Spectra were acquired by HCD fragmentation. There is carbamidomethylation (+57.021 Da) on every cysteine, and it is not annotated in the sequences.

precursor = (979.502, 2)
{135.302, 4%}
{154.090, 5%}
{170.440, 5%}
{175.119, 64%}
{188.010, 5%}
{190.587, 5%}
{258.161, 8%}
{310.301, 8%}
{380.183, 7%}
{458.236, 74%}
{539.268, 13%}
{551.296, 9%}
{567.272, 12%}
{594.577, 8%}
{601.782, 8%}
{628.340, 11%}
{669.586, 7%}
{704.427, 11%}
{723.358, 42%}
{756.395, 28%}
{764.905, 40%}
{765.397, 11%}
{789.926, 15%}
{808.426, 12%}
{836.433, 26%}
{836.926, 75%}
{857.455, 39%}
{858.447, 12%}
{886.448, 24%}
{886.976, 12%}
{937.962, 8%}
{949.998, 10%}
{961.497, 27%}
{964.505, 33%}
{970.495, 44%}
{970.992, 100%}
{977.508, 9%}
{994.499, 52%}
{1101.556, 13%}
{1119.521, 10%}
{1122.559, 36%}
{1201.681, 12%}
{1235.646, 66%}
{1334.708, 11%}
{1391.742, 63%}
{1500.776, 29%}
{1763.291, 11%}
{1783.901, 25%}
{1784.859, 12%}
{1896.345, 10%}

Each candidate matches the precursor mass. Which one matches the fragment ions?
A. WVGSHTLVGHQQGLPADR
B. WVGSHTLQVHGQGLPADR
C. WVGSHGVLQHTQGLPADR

C, i.e. WVGSHGVLQHTQGLPADR. Count the b and y ions that match: 12 for A, 12 for B and 21 for C.

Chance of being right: 99%
Ion assignments: y1 = 175.119, y4 = 458.236, y6 = 628.340, y7 = 756.395, y8 = 857.455, y9 = 994.499, y10 = 1122.559, y11 = 1235.646, y12 = 1334.708, y13 = 1391.742, y14^2 = 764.905, y15^2 = 808.426, y16^2 = 836.926, y17^2 = 886.448, b5 = 567.272, b7 = 723.358, b8 = 836.433, b9 = 964.505, b10 = 1101.556, b14 = 1500.776, b17 = 1783.901, a2 = 258.161, precursor-18^2 = 970.495, precursor-17^2 = 970.992